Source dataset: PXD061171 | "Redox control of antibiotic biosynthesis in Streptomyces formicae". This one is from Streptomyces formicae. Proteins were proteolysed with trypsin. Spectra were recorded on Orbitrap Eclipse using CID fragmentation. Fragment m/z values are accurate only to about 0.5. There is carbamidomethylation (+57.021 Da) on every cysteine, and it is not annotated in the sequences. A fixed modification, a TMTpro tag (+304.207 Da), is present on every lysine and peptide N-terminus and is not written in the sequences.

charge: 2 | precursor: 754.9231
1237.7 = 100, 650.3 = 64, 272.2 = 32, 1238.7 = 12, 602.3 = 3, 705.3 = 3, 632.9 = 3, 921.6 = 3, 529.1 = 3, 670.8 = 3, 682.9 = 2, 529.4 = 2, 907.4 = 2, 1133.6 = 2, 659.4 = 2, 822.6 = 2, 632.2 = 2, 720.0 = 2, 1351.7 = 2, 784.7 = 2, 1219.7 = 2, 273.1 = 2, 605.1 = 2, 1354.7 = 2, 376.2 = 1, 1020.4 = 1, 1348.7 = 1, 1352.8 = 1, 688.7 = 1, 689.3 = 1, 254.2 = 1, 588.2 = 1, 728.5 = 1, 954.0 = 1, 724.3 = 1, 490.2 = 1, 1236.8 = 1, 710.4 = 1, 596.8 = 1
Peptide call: ALLGYVGGSDPR (99%)
Mods: only the fixed ones | Chemical formula: C61[13C]7H110N16[15N]2O20 | Matched intensity: 58% | Bonds covered: 4 of 11 | Residues the ladder does not order: G4-V6, G7-D10, P11-R12
Peaks accounted for: 1237.7 = b10+, 272.2 = y2+, 1238.7 = b10+ iso1, 602.3 = b3+, 921.6 = b6+, 907.4 = y9+, 1133.6 = y11+, 1219.7 = b10-H2O+